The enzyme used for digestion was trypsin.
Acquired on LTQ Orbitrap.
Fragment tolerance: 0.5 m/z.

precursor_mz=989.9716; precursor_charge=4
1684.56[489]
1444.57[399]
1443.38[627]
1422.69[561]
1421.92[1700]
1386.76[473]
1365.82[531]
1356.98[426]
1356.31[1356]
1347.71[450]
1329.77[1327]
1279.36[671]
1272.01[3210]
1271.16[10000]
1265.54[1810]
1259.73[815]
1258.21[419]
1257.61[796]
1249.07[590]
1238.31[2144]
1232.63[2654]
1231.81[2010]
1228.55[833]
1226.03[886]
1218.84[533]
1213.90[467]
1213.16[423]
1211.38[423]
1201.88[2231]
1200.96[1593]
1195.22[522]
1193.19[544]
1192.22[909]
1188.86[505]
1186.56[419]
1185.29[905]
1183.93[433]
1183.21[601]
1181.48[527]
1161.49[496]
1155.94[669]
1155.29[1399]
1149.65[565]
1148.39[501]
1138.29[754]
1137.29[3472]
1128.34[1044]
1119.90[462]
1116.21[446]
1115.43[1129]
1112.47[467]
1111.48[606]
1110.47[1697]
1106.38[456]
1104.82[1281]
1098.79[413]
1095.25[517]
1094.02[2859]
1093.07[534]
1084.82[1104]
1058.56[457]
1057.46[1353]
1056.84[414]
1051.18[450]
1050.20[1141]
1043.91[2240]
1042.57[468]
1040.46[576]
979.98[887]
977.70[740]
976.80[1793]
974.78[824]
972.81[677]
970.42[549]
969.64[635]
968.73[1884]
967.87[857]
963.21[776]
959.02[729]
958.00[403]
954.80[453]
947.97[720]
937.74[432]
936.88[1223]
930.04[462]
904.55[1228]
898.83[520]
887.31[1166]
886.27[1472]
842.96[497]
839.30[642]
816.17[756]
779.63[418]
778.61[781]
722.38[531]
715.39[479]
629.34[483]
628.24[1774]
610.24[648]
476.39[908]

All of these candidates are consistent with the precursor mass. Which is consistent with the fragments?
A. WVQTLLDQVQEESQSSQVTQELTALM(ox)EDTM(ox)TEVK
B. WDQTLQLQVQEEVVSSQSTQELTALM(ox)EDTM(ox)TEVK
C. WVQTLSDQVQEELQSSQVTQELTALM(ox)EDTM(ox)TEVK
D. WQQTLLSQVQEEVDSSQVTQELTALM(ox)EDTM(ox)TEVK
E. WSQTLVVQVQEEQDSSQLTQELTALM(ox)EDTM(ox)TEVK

Candidate C. How many b and y ions does each candidate match? 14 for A, 11 for B, 20 for C, 12 for D and 12 for E.

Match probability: 99%
Matched peaks: 476.39 -> y4, 610.24 -> b5-H2O, 628.24 -> b5, 629.34 -> b5 isotope, 715.39 -> b6, 839.30 -> y7, 1040.46 -> b9-NH3, 1043.91 -> b18(2+), 1050.20 -> y18(2+), 1057.46 -> b9, 1058.56 -> b9 isotope, 1115.43 -> y9, 1137.29 -> y20(2+), 1185.29 -> b10, 1192.22 -> y21-H2O(2+), 1200.96 -> y21(2+), 1228.55 -> y10, 1257.61 -> y22(2+), 1329.77 -> b23(2+), 1356.31 -> b24-H2O(2+), 1386.76 -> y24(2+), 1421.92 -> b25(2+)